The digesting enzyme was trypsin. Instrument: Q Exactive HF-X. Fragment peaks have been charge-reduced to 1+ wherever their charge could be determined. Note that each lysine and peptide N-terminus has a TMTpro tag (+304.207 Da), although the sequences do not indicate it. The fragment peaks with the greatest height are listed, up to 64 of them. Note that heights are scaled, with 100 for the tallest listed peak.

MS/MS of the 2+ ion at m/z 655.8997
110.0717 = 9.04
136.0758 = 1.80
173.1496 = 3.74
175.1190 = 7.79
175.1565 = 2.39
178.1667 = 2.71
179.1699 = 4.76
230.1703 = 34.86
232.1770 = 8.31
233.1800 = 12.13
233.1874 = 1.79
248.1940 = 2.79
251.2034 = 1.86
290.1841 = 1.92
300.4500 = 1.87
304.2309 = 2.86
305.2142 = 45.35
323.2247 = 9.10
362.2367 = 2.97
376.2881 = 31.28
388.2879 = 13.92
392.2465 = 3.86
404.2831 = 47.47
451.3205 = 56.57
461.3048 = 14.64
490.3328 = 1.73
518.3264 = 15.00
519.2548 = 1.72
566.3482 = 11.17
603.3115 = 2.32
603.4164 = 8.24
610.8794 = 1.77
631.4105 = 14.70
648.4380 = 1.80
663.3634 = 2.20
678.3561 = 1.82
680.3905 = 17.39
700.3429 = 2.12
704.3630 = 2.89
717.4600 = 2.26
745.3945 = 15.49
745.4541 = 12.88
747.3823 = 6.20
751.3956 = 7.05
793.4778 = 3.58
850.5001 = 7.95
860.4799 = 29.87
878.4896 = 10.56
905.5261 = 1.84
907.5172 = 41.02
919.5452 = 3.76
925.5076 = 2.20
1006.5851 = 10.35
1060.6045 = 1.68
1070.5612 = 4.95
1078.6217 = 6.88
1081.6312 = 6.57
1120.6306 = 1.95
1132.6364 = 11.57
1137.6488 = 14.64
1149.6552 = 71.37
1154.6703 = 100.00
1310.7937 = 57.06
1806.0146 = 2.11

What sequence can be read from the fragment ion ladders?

Precursor m/z 655.8997 at 2+ works out to 1309.785 Da neutral mass.

Take water plus a proton (19.018) as the start and read the y series from the C-terminus:
y1 451.3205: +432.3027 = K(+304.21)
y2 566.3482: +115.0277 = D
y3 680.3905: +114.0423 = N
y4 793.4778: +113.0873 = L/I
y5 850.5001: +57.0223 = G
y6 907.5172: +57.0171 = G
Going from the last y ion to the whole peptide (MH+): 403.27 = V with the terminal +304.21

b ions: N-terminus first, starting mass one proton (1.007):
b1 404.2831: +403.2758 = V with the terminal +304.21
b2 461.3048: +57.0217 = G
b3 518.3264: +57.0216 = G
b4 631.4105: +113.0841 = L/I
b5 745.4541: +114.0436 = N
b6 860.4799: +115.0258 = D
How far from the last b ion to MH+ minus water? 432.30 = K(+304.21)

With a calculated mass of 1309.785 Da, VGGLNDK is the matched peptide. The ladders do not distinguish L from I.

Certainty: 99%
Fragment assignments: 305.2142 is whole tag, 376.2881 is a1, 404.2831 is b1, 451.3205 is y1, 461.3048 is b2, 490.3328 is a3, 518.3264 is b3, 566.3482 is y2, 603.4164 is a4, 631.4105 is b4, 663.3634 is y3-NH3, 680.3905 is y3, 717.4600 is a5, 745.4541 is b5, 793.4778 is y4, 850.5001 is y5, 860.4799 is b6, 907.5172 is y6, 1310.7937 is parent